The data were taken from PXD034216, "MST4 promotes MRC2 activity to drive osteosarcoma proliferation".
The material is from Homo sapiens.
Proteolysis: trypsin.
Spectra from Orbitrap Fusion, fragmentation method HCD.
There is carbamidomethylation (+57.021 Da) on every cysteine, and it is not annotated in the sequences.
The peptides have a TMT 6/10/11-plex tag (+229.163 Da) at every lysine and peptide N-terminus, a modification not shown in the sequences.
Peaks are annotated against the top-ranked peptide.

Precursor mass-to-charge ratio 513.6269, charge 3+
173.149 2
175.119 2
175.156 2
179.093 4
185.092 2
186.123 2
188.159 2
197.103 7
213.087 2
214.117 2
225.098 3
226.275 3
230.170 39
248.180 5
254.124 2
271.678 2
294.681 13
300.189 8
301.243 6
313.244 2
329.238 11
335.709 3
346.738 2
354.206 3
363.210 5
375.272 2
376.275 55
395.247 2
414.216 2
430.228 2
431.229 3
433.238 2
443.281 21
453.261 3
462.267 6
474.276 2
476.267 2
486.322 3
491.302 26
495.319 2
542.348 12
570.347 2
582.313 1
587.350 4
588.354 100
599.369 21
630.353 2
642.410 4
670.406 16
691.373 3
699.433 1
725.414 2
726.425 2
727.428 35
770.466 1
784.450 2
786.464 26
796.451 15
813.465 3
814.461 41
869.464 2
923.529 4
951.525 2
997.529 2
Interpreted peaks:
| m/z | ion |
|---|---|
| 185.092 | internal-PN(+0.98)-CO |
| 186.123 | internal-NV-CO |
| 197.103 | internal-SH-CO |
| 213.087 | internal-PN(+0.98) |
| 214.117 | internal-NV |
| 225.098 | internal-SH |
| 230.170 | intact tag |
| 294.681 | y3++ |
| 301.243 | a1 |
| 329.238 | b1 |
| 363.210 | y4++ |
| 376.275 | y1 |
| 443.281 | b2 |
| 474.276 | y2-NH3 |
| 476.267 | b8++ |
| 491.302 | y2 |
| 542.348 | b3 |
| 570.347 | y3-H2O |
| 588.354 | y3 |
| 599.369 | b4 |
| 642.410 | a5 |
| 670.406 | b5 |
| 699.433 | a6 |
| 725.414 | y4 |
| 727.428 | b6 |
| 786.464 | a7 |
| 796.451 | b7-H2O |
| 814.461 | b7 |
| 869.464 | y6 |
| 923.529 | a8 |
| 951.525 | b8 |
| 997.529 | y8 |
Best match: VNVGAGSHPN(+0.98)K, high, 99%
Molecular formula: C61[13C]8H113N17[15N]2O20 | Theoretical neutral mass: 1537.8618 Da | Error: -1.9 ppm | Explained intensity: 85% | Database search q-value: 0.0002 | Measured neutral mass: 1537.859 Da | Order taken from the database: none